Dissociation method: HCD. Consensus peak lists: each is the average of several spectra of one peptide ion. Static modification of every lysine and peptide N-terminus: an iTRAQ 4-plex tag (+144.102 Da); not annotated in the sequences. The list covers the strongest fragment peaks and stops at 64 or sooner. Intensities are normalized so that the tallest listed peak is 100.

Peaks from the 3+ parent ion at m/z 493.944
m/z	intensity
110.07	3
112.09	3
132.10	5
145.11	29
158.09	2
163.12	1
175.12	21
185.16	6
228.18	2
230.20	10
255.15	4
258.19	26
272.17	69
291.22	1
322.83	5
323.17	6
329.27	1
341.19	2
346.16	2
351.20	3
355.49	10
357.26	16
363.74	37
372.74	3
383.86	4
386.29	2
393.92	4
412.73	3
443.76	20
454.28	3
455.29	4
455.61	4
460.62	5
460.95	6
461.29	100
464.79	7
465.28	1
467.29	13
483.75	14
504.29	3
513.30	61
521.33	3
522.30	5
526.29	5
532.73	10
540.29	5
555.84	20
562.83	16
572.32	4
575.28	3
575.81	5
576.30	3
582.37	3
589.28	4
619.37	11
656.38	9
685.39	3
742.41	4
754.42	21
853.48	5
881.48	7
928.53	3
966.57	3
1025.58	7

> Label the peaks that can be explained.
immonium R-NH3	112.09
whole tag	145.11
y1-NH3	158.09
y1	175.12
a1	230.20
y2-NH3	255.15
b1	258.19
y2	272.17
a2	329.27
y3-H3PO4	341.19
b2	357.26
y5-H3PO4++	363.74
int. KL	386.29
y5++	412.73
y4-H3PO4	454.28
p-H3PO4+++	461.29
b6++	464.79
b6++ 13C	465.28
y8-H3PO4++	513.30
b7++	521.33
b8-H3PO4++	555.84
y9-H3PO4++	562.83
int. PSDK	572.32
b5	656.38
int. PSDKL	685.39

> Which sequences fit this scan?
LVPSDKLS[Phospho]PR [confident]

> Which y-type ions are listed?
y1, y2 and y5.

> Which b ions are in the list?
b1, b2, b5, b6 and b7.